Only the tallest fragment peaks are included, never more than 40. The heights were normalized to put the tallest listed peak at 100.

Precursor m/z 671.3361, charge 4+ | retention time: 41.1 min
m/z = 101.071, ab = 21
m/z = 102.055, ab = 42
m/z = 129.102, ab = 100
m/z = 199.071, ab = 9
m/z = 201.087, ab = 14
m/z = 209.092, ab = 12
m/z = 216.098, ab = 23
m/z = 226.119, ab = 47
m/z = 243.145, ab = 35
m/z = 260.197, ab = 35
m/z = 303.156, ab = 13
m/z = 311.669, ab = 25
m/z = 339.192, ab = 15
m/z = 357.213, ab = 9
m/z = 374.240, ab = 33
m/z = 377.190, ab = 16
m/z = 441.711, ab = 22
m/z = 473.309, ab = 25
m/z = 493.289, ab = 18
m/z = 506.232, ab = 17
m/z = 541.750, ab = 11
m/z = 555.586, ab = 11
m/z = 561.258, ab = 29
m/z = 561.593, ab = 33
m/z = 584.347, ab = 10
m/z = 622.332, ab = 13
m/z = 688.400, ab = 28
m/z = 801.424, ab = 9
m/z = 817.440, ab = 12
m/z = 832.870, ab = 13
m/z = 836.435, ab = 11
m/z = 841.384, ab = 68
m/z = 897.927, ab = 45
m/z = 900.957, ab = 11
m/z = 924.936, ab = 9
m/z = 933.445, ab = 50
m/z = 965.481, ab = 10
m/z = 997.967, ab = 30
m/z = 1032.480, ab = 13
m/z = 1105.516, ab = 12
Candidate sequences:
- KVQHEMEEAQERADIAESQVNKL | near certain
Modifications: none | Theoretical neutral mass: 2681.3079 Da | Error: +2.8 ppm | Intensity explained: 78% | Bond coverage: 13 of 22 | Neutral mass: 2681.315 Da | Order taken from the database: K1-H4, Q10-D14, S18-Q19, K22-L23
Annotated peaks: Q immonium (101.071) | E immonium (102.055) | internal EA (201.087) | internal SQ (216.098) | internal NK (243.145) | y2 (260.197) | b5-NH3²⁺ (303.156) | b5²⁺ (311.669) | y3-NH3 (357.213) | y3 (374.240) | b6²⁺ (377.190) | b7²⁺ (441.711) | y4 (473.309) | b4 (493.289) | b8²⁺ (506.232) | b9²⁺ (541.750) | b14³⁺ (561.258) | b14³⁺+i (561.593) | b5 (622.332) | y6 (688.400) | y7 (817.440) | b14-NH3²⁺ (832.870) | y15²⁺ (836.435) | b14²⁺ (841.384) | b15²⁺ (897.927) | y16²⁺ (900.957) | b16-NH3²⁺ (924.936) | b16²⁺ (933.445) | y17²⁺ (965.481) | b17²⁺ (997.967) | b18-H2O²⁺ (1032.480) | b19²⁺ (1105.516)

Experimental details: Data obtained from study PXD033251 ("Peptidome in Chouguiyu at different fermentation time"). The sample material stems from Siniperca chuatsi. Experimental condition: material: fermented fish (Chouguiyu); treatment: spontaneous fermentation; time: 8 days fermentation; extract: peptide extract (0.01 M HCl, ethanol deproteinised). No protease was used to prepare these peptides. Spectra were recorded on Q Exactive HF using HCD fragmentation.